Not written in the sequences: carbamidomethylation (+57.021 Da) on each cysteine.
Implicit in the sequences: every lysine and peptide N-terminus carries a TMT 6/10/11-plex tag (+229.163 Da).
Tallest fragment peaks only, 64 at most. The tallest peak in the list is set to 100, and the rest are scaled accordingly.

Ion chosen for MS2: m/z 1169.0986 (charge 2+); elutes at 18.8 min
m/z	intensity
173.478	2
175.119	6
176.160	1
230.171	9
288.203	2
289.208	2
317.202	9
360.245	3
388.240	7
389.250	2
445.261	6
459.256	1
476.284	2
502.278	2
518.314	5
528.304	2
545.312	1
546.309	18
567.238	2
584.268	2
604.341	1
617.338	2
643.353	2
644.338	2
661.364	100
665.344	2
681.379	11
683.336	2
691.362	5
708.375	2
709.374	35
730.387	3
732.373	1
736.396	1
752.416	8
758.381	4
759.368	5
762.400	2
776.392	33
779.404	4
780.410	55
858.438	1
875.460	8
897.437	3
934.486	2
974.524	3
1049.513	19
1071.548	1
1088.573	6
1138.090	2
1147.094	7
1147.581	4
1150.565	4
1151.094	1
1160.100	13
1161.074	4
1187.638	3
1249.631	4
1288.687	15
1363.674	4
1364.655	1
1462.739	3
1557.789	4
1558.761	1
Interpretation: SAGTYAPGDTVNVVN(deam)GQSTLR - 99%
Mods: deamidation on N15
Elemental formula: C96[13C]4H162N27[15N]O36
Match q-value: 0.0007
Protein: Uncharacterized protein (CHLRE_18g750047v5, A0A2K3CNK7)
Position in protein: 200-220
Taxon: Chlamydomonas reinhardtii
Peak assignments:
- y1, 175.12
- y2, 288.20
- y3, 389.25
- y4, 476.28
- y5, 604.34
- y6, 661.36
- y7, 776.39
- y8, 875.46
- y9, 974.52
- y10, 1088.57
- y11, 1187.64
- y12, 1288.69
- y15, 1557.79
- y15++, 779.40
- b1, 317.20
- b2, 388.24
- b3, 445.26
- b4, 546.31
- b5, 709.37
- b6, 780.41
- b8, 934.49
- b9, 1049.51
- b10, 1150.57
- b11, 1249.63
- b12, 1363.67
- b13, 1462.74
- y4-NH3, 459.26
- y6-H2O, 643.35
- y6-NH3, 644.34
- y7-H2O, 758.38
- y7-NH3, 759.37
- y8-NH3, 858.44
- y10-NH3, 1071.55
- b4-H2O, 528.30
- b5-H2O, 691.36
- b6-H2O, 762.40
- a1, 289.21
- a2, 360.25
- a4, 518.31
- a5, 681.38
- a6, 752.42
- p-H2O++, 1160.10
- internal PGDTVN, 584.27
- tag ion, 230.17

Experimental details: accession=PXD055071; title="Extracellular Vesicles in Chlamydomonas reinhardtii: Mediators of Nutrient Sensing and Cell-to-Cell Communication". Taxonomy: Chlamydomonas reinhardtii. Experimental condition: material: extracellular vesicles from culture medium. Proteolysis was carried out with trypsin. Instrument and fragmentation method: Orbitrap Fusion, HCD.